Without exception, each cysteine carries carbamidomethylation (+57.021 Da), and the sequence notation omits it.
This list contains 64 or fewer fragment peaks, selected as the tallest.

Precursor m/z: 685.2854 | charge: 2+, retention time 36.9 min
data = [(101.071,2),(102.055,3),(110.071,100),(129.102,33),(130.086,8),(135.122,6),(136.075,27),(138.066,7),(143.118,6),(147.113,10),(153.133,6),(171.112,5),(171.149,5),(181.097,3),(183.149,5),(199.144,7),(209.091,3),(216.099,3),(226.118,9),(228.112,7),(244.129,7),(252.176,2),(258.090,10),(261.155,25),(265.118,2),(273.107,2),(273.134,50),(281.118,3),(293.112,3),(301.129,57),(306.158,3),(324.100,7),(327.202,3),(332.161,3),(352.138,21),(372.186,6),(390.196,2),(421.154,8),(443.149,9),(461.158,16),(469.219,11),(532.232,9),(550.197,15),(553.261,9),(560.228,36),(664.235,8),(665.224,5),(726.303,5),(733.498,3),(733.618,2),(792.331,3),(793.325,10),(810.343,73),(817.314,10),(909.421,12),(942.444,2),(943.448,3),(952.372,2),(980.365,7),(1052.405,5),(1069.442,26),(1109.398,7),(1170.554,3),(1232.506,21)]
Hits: {"HYCVPCYENK": "99%"}
Modified residues: only the fixed ones
Precursor error: -2.1 ppm
Organism: Homo sapiens
Measured neutral mass: 1368.556 Da
Residues whose order the peaks leave open: P5-C6
Assignments: 147.11 = y1, 261.16 = y2, 390.20 = y3, 553.26 = y4, 810.34 = y6, 1069.44 = y8, 1232.51 = y9, 301.13 = b2, 461.16 = b3, 560.23 = b4, 817.31 = b6, 980.37 = b7, 129.10 = y1-H2O, 130.09 = y1-NH3, 244.13 = y2-NH3, 372.19 = y3-H2O, 792.33 = y6-H2O, 793.33 = y6-NH3, 443.15 = b3-H2O, 273.13 = a2, 532.23 = a4, 952.37 = a7, 258.09 = int. PC, 265.12 = int. YE-CO, 293.11 = int. YE, 324.10 = int. YC, 421.15 = int. PCY, 550.20 = int. PCYE, 664.24 = int. PCYEN, 102.06 = immonium E, 110.07 = immonium H, 136.08 = immonium Y

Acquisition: The sample under study is from Homo sapiens. Ions fragmented via HCD.